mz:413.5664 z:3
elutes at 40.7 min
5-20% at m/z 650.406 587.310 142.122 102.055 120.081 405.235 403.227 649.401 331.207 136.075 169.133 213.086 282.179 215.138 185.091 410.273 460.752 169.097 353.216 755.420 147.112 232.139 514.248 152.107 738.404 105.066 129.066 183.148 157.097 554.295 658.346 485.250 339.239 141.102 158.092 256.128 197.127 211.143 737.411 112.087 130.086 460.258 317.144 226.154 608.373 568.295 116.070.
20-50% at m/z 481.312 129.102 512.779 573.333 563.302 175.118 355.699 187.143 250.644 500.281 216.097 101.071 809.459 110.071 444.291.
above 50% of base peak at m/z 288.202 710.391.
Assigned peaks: y1 175.118 | y2 232.139 | y3 331.207 | y4 444.291 | y5 573.333 | y6 710.391 | y6²⁺ 355.699 | y7 809.459 | y7²⁺ 405.235 | y9²⁺ 512.779 | y10²⁺ 563.302 | b2 215.138 | y1-NH3 158.092 | y8-H2O²⁺ 460.258 | y8-NH3²⁺ 460.752 | y10-H2O²⁺ 554.295 | b2-H2O 197.127 | a2 187.143 | int TSQ 317.144 | Imm-Q 101.071 | Imm-E 102.055 | Imm-H 110.071 | Imm-R-NH3 112.087
Matches: {"LTSQVHEIVGR": "very high, 99%"}
Calculated monoisotopic mass: 1237.6779 Da | Error: -0.4 ppm | Explained intensity: 44% | Residues whose order the peaks leave open: S3-Q4
Likely co-fragmented peptide: KPLAAPASPDIR, 3+, precursor 412.57. Ions: b2 226.154 | y2 288.202 | b3 339.239 | y3 403.227 | b4 410.273 | b5 481.312 | y4 500.281 | y5 587.310 | b7 649.401 | y6 658.346

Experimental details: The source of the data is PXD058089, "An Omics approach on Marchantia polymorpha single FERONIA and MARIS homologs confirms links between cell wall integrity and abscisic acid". The material is from Marchantia polymorpha. Experimental condition: run type: fraction series; material: thallus with rhizoids; pooled conditions: Tak-1, Tak-2, Mpfer-1, Mpmri-1; extract: strong cation exchange fractionation; fraction: SCX fraction 8. The peptides result from digestion with trypsin. The mass spectrometer used was Q Exactive Plus, with HCD as the fragmentation method.